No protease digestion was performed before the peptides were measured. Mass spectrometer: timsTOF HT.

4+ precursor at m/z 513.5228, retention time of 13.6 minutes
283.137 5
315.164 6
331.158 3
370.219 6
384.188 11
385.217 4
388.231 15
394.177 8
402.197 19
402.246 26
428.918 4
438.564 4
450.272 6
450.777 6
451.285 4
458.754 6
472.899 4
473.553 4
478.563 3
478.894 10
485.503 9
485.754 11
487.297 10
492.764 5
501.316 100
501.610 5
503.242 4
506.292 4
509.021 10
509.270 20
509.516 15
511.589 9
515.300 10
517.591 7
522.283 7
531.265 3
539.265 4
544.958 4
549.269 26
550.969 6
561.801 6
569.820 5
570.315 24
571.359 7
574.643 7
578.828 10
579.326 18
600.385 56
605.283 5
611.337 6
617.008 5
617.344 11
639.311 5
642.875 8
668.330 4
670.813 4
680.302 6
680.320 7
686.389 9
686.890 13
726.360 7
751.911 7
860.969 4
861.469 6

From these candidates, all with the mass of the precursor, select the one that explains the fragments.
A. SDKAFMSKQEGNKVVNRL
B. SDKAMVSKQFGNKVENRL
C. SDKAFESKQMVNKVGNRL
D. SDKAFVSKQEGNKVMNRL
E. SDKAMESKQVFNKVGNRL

Choice A, SDKAFMSKQEGNKVVNRL. For the b and y ions, the match counts are 19 for A, 5 for B, 9 for C, 8 for D and 6 for E.

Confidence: high
Ion assignments:
315.164 → internal DKA
331.158 → b(3)
370.219 → internal VNR
384.188 → b(4)-H2O
385.217 → y(3)-NH3
402.197 → b(4)
402.246 → y(3)
428.918 → y(11)^3
450.272 → y(8)^2
450.777 → y(8)^2+i
501.316 → y(4)
501.610 → y(13)^3
503.242 → b(9)-H2O^2
509.021 → p-H2O^4
509.270 → p-NH3^4
509.516 → p-NH3^4+i
517.591 → b(14)^3
531.265 → b(5)-H2O
549.269 → b(5)
569.820 → y(10)-H2O^2
570.315 → y(10)-NH3^2
578.828 → y(10)^2
600.385 → y(5)
605.283 → b(11)^2
617.008 → y(16)^3
642.875 → y(11)^2
680.302 → b(6)
686.389 → y(12)^2
686.890 → y(12)^2+i
726.360 → b(13)^2
751.911 → y(13)^2
860.969 → y(15)^2
861.469 → y(15)^2+i